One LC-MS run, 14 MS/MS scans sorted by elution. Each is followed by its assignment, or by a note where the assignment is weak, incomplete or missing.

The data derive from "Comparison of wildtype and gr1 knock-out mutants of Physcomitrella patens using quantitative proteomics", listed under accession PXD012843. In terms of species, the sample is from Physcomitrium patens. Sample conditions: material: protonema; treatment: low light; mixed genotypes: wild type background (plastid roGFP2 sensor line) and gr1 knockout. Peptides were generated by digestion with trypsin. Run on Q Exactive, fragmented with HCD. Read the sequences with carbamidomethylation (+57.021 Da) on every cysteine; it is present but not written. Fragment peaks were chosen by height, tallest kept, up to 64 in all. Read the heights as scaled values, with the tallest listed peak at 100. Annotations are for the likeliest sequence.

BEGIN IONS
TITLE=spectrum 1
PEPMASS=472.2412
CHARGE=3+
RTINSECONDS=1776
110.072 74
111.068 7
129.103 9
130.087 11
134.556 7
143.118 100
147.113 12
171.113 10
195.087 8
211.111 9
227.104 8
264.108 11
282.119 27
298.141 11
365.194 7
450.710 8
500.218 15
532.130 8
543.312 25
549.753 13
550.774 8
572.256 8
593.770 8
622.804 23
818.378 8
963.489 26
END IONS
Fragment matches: [(110.072, "imm H"), (129.103, "y1-H2O"), (130.087, "y1-NH3"), (143.118, "a2"), (147.113, "y1"), (171.113, "b2"), (195.087, "GH internal"), (227.104, "PE internal"), (264.108, "SGH-H2O internal"), (282.119, "SGH internal"), (298.141, "PEA internal"), (543.312, "y5"), (549.753, "b11++"), (550.774, "y10++"), (622.804, "y12++"), (963.489, "y9")]
Hits:
#1 AVSGHPDAHPEAVK (prob. 0.90)
Modified residues: none
Measured neutral mass: 1413.702 Da

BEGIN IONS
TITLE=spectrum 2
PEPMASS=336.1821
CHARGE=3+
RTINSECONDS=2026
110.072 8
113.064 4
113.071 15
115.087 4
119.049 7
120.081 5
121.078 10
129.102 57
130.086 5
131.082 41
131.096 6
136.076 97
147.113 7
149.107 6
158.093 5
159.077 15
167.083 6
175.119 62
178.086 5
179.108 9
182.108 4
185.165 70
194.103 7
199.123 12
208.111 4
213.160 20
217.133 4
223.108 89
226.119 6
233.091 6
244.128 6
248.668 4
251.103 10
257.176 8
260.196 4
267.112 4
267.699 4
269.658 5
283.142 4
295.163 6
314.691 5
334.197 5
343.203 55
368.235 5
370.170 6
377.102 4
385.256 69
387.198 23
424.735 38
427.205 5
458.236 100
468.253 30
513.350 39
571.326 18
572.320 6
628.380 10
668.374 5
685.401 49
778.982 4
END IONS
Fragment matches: [(131.082, "a2"), (136.076, "imm Y"), (158.093, "y1-NH3"), (159.077, "b2"), (175.119, "y1"), (223.108, "SY-CO internal"), (233.091, "SY-H2O internal"), (244.128, "DK internal"), (248.668, "y4-NH3++"), (251.103, "SY internal"), (257.176, "y4++"), (314.691, "y5++"), (334.197, "y6-H2O++"), (343.203, "y6++"), (368.235, "y3-NH3"), (385.256, "y3"), (424.735, "y7++"), (468.253, "y8++"), (513.350, "y4"), (628.380, "y5"), (668.374, "y6-NH3"), (685.401, "y6")]
Hits:
#1 ASYGDKPLR (prob. 0.99)
Modified residues: none
Measured neutral mass: 1005.524 Da

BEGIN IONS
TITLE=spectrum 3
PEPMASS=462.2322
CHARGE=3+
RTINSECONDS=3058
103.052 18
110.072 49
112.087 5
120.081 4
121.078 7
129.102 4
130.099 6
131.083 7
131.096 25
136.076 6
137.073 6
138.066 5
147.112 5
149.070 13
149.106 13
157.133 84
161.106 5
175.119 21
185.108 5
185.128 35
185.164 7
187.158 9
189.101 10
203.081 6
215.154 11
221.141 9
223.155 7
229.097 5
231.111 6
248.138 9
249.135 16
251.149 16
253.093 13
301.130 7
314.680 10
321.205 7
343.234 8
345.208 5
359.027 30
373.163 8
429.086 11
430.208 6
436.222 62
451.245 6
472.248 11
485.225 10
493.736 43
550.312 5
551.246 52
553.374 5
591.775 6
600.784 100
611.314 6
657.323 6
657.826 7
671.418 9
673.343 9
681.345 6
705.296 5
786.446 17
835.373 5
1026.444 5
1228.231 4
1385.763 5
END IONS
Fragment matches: [(112.087, "imm R-NH3"), (157.133, "a2"), (175.119, "y1"), (185.128, "b2"), (314.680, "y5++"), (436.222, "y8++"), (472.248, "y4"), (485.225, "y9-NH3++"), (493.736, "y9++"), (551.246, "y10++"), (591.775, "y11-H2O++"), (600.784, "y11++"), (657.323, "y12++"), (657.826, "y12++ isotope")]
Hits:
#1 ALVDDGGERPAER (prob. 0.99)
Modified residues: none
Measured neutral mass: 1383.675 Da

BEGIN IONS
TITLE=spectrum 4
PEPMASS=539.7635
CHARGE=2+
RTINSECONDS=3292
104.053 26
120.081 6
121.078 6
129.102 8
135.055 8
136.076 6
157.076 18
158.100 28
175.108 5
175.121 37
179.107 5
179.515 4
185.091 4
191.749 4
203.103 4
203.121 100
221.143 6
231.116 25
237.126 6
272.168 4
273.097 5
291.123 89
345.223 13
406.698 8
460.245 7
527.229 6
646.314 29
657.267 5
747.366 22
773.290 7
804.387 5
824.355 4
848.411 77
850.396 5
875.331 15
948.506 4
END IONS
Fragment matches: [(104.053, "imm M"), (175.108, "TT-CO internal"), (175.121, "y1"), (185.091, "TT-H2O internal"), (203.103, "TT internal"), (203.121, "a2"), (231.116, "b2"), (345.223, "y3"), (460.245, "y4"), (646.314, "y6"), (747.366, "y7"), (848.411, "y8")]
Hits:
#1 MVTTGEDVAR (prob. 0.99)
Modified residues: none
Measured neutral mass: 1077.512 Da

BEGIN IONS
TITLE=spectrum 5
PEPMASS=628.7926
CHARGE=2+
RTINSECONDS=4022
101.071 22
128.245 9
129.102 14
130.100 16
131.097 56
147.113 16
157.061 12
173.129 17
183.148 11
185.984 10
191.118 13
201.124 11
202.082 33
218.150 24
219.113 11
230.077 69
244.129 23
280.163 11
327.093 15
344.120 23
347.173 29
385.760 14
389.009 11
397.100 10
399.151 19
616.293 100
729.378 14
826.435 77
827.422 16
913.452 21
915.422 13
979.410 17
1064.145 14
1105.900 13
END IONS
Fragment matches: [(129.102, "y1-H2O"), (147.113, "y1"), (201.124, "y2-NH3"), (202.082, "a2"), (218.150, "y2"), (230.077, "b2"), (327.093, "b3-NH3"), (344.120, "b3"), (399.151, "PDAD internal"), (616.293, "y6"), (729.378, "y7"), (826.435, "y8")]
Hits:
#1 NDNSPLPDADAK (prob. 0.99)
Modified residues: none
Measured neutral mass: 1255.571 Da

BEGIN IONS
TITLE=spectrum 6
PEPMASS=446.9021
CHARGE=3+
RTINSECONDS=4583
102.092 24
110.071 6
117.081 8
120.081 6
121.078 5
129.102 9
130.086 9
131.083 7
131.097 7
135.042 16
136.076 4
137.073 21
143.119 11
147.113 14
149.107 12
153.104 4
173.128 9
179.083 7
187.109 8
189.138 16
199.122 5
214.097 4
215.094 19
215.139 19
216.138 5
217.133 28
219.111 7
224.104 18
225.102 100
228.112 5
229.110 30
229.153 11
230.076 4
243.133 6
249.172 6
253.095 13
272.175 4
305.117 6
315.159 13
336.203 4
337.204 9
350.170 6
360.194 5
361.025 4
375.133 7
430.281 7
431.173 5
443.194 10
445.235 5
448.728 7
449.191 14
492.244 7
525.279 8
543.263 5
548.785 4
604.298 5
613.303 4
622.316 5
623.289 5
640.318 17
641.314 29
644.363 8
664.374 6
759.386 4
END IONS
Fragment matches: [(110.071, "imm H"), (129.102, "y1-H2O"), (130.086, "y1-NH3"), (147.113, "y1"), (215.139, "a2"), (229.153, "y2-NH3"), (243.133, "b2"), (448.728, "y8++"), (492.244, "y9++"), (548.785, "y10++"), (604.298, "y11-H2O++"), (613.303, "y11++"), (644.363, "y6"), (759.386, "y7")]
Hits:
#1 IEISHDPTEAVK (prob. 0.90)
Modified residues: none
Measured neutral mass: 1337.684 Da

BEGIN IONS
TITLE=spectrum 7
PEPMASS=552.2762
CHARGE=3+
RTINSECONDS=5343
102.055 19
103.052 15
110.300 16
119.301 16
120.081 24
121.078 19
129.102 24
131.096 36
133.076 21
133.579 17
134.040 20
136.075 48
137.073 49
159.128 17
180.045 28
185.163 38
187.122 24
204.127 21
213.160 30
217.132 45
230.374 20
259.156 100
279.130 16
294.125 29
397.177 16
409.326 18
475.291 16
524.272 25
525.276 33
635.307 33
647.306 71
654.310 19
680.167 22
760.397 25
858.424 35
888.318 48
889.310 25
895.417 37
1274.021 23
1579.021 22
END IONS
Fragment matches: [(102.055, "imm E"), (136.075, "imm Y"), (635.307, "b5"), (647.306, "y5"), (760.397, "y6"), (895.417, "b7")]
Hits:
#1 KVDYEPYIDQQTR (prob. 0.90)
Modified residues: none
Measured neutral mass: 1653.807 Da

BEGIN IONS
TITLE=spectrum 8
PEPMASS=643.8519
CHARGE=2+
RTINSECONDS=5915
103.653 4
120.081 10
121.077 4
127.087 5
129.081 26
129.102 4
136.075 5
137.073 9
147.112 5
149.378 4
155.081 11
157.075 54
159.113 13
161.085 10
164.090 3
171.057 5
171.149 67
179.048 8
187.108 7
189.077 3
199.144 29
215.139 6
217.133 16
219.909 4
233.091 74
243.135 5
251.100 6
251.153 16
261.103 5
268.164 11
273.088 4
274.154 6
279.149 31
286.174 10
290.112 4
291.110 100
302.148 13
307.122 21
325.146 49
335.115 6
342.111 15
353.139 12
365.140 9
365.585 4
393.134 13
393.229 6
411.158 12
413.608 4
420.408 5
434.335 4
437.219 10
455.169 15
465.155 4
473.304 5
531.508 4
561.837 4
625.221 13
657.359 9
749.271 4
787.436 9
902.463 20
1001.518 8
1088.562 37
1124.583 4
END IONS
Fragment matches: [(129.102, "y1-H2O"), (147.112, "y1"), (171.149, "a2"), (199.144, "b2"), (268.164, "b3-H2O"), (286.174, "b3"), (473.304, "y4"), (787.436, "y7"), (902.463, "y8"), (1001.518, "y9"), (1088.562, "y10")]
Hits:
#1 VVSVDANENVLK (prob. 0.99)
Modified residues: none
Measured neutral mass: 1285.689 Da

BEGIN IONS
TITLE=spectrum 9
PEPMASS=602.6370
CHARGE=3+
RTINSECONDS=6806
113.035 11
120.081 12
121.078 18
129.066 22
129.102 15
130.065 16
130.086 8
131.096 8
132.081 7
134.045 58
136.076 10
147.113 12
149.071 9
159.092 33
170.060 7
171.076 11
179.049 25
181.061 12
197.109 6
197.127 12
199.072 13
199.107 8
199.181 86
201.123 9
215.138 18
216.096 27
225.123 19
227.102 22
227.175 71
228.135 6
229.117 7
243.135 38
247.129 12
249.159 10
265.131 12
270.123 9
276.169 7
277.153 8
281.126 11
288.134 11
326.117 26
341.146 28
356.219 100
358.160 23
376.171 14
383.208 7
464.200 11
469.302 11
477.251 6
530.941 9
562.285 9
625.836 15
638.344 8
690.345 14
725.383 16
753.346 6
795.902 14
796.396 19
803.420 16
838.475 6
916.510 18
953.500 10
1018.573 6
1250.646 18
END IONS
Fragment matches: [(120.081, "imm F"), (129.102, "y1-H2O"), (130.086, "y1-NH3"), (147.113, "y1"), (199.072, "b2-NH3"), (216.096, "b2"), (477.251, "y8++"), (530.941, "y14+++"), (625.836, "y11++"), (638.344, "y5"), (725.383, "y6"), (795.902, "y14++"), (838.475, "y7"), (953.500, "y8"), (1250.646, "y11")]
Hits:
#1 TNPENPSIDLSSEFKK (prob. 0.90)
Modified residues: none
Measured neutral mass: 1804.889 Da

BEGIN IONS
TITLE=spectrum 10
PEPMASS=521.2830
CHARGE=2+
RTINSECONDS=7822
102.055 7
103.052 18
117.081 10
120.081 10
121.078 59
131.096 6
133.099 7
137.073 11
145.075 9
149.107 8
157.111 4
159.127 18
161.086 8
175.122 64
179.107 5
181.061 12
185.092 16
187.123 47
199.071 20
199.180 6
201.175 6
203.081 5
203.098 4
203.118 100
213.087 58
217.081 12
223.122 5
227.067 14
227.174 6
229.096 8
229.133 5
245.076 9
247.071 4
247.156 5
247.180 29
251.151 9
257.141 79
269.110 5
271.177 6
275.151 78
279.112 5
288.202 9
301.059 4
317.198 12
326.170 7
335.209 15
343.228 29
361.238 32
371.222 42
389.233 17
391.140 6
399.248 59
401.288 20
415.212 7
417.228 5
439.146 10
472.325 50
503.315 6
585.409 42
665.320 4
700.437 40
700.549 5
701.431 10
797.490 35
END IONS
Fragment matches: [(102.055, "a1"), (175.122, "y1"), (217.081, "a2"), (227.067, "b2-H2O"), (245.076, "b2"), (271.177, "y2-NH3"), (288.202, "y2"), (326.170, "PDL internal"), (399.248, "y7++"), (401.288, "y3"), (439.146, "b4-H2O"), (472.325, "y4"), (585.409, "y5"), (700.437, "y6"), (797.490, "y7")]
Hits:
#1 EDPDLALLR (prob. 0.99)
Modified residues: none
Measured neutral mass: 1040.551 Da

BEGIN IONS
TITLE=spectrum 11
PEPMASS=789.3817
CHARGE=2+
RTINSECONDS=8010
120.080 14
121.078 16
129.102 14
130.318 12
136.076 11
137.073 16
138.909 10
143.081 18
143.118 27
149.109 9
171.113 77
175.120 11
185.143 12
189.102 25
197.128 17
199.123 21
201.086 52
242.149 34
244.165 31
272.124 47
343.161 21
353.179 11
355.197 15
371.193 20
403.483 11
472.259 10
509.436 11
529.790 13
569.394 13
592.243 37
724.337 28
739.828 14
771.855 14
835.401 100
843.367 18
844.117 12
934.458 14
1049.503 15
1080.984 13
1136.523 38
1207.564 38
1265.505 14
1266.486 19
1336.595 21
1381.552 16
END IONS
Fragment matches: [(120.080, "imm F"), (129.102, "y1-H2O"), (143.081, "AA internal"), (143.118, "a2"), (171.113, "b2"), (197.128, "VP internal"), (201.086, "AE internal"), (242.149, "b3"), (244.165, "y2"), (272.124, "AAE internal"), (343.161, "AAEA internal"), (353.179, "b4-H2O"), (355.197, "y3-H2O"), (371.193, "b4"), (592.243, "PSMFE internal"), (835.401, "y7"), (934.458, "y8"), (1049.503, "y9"), (1136.523, "y10"), (1207.564, "y11"), (1336.595, "y12")]
Hits:
#1 VAAEASDVPSMFEPK (prob. 0.99)
Modified residues: none
Measured neutral mass: 1576.749 Da

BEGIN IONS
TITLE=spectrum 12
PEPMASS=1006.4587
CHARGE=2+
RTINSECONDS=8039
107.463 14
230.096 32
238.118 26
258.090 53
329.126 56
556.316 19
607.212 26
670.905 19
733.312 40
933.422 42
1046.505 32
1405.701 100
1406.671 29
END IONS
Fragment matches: [(230.096, "PC-CO internal"), (258.090, "PC internal"), (329.126, "PCA internal"), (607.212, "b5"), (733.312, "y8"), (933.422, "y10"), (1046.505, "y11"), (1405.701, "y14")]
Hits:
#1 YDPCAPVYITVGDGGNGEK (prob. 0.60)
#2 none of these (prob. 0.40)
Measured neutral mass: 2010.903 Da

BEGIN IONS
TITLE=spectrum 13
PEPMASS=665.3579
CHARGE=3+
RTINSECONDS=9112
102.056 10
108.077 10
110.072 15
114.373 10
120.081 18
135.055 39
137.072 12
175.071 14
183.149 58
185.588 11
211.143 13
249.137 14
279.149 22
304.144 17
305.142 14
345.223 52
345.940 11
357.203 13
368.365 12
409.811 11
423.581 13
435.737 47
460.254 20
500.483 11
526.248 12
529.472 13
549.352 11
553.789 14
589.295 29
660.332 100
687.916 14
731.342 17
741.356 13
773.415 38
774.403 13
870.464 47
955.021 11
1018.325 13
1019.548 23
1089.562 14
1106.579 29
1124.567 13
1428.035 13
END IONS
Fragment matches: [(102.056, "imm E"), (110.072, "imm H"), (175.071, "b2"), (183.149, "PI-CO internal"), (211.143, "PI internal"), (345.223, "y3"), (435.737, "y8++"), (460.254, "y4"), (526.248, "PIAED internal"), (589.295, "y5"), (660.332, "y6"), (773.415, "y7"), (870.464, "y8"), (1019.548, "b10-H2O"), (1106.579, "b11-H2O")]
Hits:
#1 SSLLLHLDGTSPIAEDIGR (prob. 0.90)
Modified residues: none
Measured neutral mass: 1993.052 Da

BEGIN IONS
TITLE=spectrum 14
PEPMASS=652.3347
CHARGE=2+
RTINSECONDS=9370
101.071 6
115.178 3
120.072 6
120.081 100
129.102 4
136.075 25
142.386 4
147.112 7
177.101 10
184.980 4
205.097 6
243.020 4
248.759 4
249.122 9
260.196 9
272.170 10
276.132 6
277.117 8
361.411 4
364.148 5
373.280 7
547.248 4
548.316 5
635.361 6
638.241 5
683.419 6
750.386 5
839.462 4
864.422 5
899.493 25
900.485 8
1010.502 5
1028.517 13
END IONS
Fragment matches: [(101.071, "a2"), (120.081, "imm F"), (129.102, "y1-H2O"), (136.075, "imm Y"), (147.112, "y1"), (177.101, "GF-CO internal"), (205.097, "GF internal"), (249.122, "FE-CO internal"), (260.196, "y2"), (276.132, "b3"), (277.117, "FE internal"), (364.148, "FES internal"), (373.280, "y3"), (683.419, "y5"), (899.493, "y7"), (1010.502, "y8-H2O"), (1028.517, "y8")]
Hits:
#1 AGFESEFYLLK (prob. 0.99)
Modified residues: none
Measured neutral mass: 1302.655 Da